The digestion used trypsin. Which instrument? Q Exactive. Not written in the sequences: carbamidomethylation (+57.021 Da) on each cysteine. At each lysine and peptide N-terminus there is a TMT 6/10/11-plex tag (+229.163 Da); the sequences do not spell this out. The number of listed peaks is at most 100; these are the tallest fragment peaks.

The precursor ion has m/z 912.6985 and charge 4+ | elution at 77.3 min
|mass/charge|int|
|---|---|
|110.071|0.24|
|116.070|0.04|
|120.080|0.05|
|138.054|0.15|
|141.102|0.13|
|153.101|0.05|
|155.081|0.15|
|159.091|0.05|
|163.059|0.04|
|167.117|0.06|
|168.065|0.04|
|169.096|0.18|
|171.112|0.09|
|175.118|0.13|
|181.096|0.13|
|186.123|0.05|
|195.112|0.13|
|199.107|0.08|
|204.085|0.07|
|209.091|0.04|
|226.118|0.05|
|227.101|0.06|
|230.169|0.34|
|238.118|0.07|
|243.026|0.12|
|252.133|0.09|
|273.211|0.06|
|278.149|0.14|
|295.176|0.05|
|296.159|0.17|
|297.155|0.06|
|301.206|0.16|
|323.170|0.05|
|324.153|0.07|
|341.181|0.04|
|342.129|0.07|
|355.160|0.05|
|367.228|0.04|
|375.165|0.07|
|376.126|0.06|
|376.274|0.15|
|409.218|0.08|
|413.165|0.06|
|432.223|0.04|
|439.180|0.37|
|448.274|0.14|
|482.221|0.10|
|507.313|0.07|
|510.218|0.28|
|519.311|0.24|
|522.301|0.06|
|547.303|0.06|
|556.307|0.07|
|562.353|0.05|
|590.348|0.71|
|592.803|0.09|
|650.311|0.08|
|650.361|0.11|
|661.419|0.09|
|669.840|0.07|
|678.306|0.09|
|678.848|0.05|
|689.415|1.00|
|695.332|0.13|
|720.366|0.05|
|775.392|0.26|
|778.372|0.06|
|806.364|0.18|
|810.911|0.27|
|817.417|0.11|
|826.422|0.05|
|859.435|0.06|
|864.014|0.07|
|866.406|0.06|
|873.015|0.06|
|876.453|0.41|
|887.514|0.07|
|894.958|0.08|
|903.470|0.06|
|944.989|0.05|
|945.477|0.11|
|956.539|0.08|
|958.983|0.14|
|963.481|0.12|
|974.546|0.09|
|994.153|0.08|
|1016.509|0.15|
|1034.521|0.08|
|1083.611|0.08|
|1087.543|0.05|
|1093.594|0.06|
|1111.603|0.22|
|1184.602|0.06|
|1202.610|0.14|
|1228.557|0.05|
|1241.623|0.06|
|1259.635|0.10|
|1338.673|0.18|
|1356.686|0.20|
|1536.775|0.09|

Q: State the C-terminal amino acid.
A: R (arginine).

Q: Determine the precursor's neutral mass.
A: 3646.765 Da [(m/z − 1.00728) × 4].

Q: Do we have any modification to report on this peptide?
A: Yes. What should be reported: phosphorylation on T20.

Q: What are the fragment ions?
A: 175.118 [y(1)]; 409.218 [y(3)]; 522.301 [y(4)]; 650.361 [y(5)]; 876.453 [y(7)]; 963.481 [y(8)]; 1034.521 [y(9)]; 1202.610 [y(11)]; 1259.635 [y(12)]; 1356.686 [y(13)]; 678.848 [y(13)^2]; 866.406 [y(16)^2]; 301.206 [b(1)]; 448.274 [b(2)]; 519.311 [b(3)]; 590.348 [b(4)]; 689.415 [b(5)]; 887.514 [b(7)]; 974.546 [b(8)]; 1111.603 [b(9)]; 556.307 [b(9)^2]; 775.392 [b(13)^2]; 810.911 [b(14)^2]; 859.435 [b(15)^2]; 894.958 [b(16)^2]; 958.983 [b(17)^2]; 945.477 [y(8)-18]; 1016.509 [y(9)-18]; 1087.543 [y(10)-18]; 1184.602 [y(11)-18]; 592.803 [y(11)-18^2]; 1241.623 [y(12)-18]; 1338.673 [y(13)-18]; 669.840 [y(13)-18^2]; 720.366 [y(14)-98^2]; 1536.775 [y(15)-98]; 817.417 [y(16)-98^2]; 956.539 [b(8)-18]; 1093.594 [b(9)-18]; 547.303 [b(9)-18^2]; 273.211 [a(1)]; 562.353 [a(4)]; 661.419 [a(5)]; 1083.611 [a(9)]; 141.102 [internal-AP-28]; 155.081 [internal-PG]; 167.117 [internal-PP-28]; 169.096 [internal-AP]; 171.112 [internal-AV]; 181.096 [internal-PT-18]; 195.112 [internal-PP]; 199.107 [internal-PT]; 209.091 [internal-PE-18]; 226.118 [internal-QP]; 227.101 [internal-PE]; 252.133 [internal-PGP]; 297.155 [internal-PAQ]; 323.170 [internal-QPP]; 324.153 [internal-PPE]; 342.129 [internal-PED]; 355.160 [internal-PEQ]; 376.126 [internal-PPT(+79.97)]; 413.165 [internal-PEDA]; 439.180 [internal-PPED]; 510.218 [internal-PPEDA]; 110.071 [immonium H]; 120.080 [immonium F]; 230.169 [intact tag]

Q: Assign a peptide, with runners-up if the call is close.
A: AFAAVPTSHPPEDAPAQPPT(+79.97)PGPAASPEQLSFR (probable); else AFAAVPTSHPPEDAPAQPPTPGPAAS(+79.97)PEQLSFR (unlikely)
The peaks do not settle the modification site.